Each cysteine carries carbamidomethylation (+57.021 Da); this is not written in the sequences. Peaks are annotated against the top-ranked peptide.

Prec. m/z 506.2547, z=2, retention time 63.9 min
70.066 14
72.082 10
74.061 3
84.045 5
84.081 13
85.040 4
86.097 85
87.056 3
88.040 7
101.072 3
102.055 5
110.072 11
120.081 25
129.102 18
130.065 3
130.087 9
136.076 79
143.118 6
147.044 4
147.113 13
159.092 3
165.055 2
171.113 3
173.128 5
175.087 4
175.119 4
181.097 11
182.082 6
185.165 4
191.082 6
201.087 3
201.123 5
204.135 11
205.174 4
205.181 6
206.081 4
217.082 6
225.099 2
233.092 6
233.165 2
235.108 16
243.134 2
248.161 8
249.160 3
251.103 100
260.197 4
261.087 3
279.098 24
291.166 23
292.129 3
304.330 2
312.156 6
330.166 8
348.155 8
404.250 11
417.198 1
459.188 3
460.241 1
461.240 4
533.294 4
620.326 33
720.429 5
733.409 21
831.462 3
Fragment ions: 147.113 [y_1]; 204.135 [y_2]; 291.166 [y_3]; 404.250 [y_4]; 533.294 [y_5]; 620.326 [y_6]; 733.409 [y_7]; 279.098 [b_2]; 129.102 [y_1-H2O]; 130.087 [y_1-NH3]; 261.087 [b_2-H2O]; 88.040 [a_1]; 251.103 [a_2]; 173.128 [internal-LS-CO]; 201.123 [internal-LS]; 217.082 [internal-SE]; 243.134 [internal-EL]; 312.156 [internal-LSE-H2O]; 330.166 [internal-LSE]; 417.198 [internal-SELS]; 84.045 [imm. E-H2O]; 84.081 [imm. K-NH3]; 86.097 [imm. L/I]; 102.055 [imm. E]; 136.076 [imm. Y]
Peptide: DYLSELSGK - 0.99
Mods: none
Chemical formula: C44H70N10O17
Calculated monoisotopic mass: 1010.4920 Da
Error: +2.8 ppm
Intensity explained: 70%
Cleavages seen: 7 of 8
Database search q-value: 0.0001

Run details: The digest was prepared with trypsin. Instrument: Q Exactive.